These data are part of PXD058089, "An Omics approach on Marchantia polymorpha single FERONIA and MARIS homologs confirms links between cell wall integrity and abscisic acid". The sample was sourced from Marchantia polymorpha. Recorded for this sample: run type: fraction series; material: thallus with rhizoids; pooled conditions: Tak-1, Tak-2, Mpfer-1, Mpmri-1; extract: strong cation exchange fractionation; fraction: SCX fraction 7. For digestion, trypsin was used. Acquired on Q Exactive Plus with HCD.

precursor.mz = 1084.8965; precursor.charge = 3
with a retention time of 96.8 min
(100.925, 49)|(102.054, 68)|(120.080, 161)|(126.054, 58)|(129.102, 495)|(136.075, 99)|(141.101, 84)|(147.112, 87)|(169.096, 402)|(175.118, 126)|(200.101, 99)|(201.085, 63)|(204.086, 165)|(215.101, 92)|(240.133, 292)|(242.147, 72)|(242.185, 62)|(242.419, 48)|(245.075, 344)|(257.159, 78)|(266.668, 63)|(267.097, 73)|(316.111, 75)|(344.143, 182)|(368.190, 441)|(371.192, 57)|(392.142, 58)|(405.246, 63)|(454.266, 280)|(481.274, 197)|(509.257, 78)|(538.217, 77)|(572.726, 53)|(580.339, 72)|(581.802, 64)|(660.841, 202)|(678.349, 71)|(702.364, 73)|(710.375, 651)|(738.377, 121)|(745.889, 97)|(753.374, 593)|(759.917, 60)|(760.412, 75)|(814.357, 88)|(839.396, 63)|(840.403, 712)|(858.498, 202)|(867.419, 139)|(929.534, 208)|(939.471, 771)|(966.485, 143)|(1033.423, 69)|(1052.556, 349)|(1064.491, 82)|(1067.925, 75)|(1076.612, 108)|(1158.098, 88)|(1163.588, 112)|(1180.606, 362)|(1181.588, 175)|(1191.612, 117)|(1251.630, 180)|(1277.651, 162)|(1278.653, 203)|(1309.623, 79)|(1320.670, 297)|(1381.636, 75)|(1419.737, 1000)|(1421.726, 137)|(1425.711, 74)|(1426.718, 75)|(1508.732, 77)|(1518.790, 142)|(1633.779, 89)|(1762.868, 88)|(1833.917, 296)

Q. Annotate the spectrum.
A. {"E immonium": 102.054, "F immonium": 120.080, "y1-18": 129.102, "internal AP-28": 141.101, "y1": 147.112, "internal AP": 169.096, "internal AQ": 200.101, "internal EA": 201.085, "internal VD": 215.101, "internal APA": 240.133, "internal QI": 242.147, "internal IK": 242.185, "internal DE": 245.075, "internal DEA": 316.111, "internal DEV": 344.143, "y7-18(2+)": 368.190, "internal FDE": 392.142, "internal PPPI": 405.246, "b4": 454.266, "internal PAAQI": 481.274, "y5": 509.257, "internal PAAQIV": 580.339, "y11-18(2+)": 581.802, "b12(2+)": 660.841, "b13(2+)": 710.375, "y15(2+)": 745.889, "y7": 753.374, "b14(2+)": 759.917, "y8": 840.403, "b8": 858.498, "b9": 929.534, "y9": 939.471, "y10": 1052.556, "b10": 1076.612, "y11-17": 1163.588, "y11": 1180.606, "y12": 1251.630, "b12": 1320.670, "b13": 1419.737, "b14": 1518.790, "b16": 1762.868, "b17": 1833.917}

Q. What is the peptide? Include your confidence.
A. [Gln->pyro-Glu]-QTIKPPPIAFDEVVDEAPAAQIVSPFSTSSK
P(correct): 99%

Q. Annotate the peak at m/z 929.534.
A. Peak m/z 929.534 -> b9: the first 9 residues (QTIKPPPIA), charge 1+.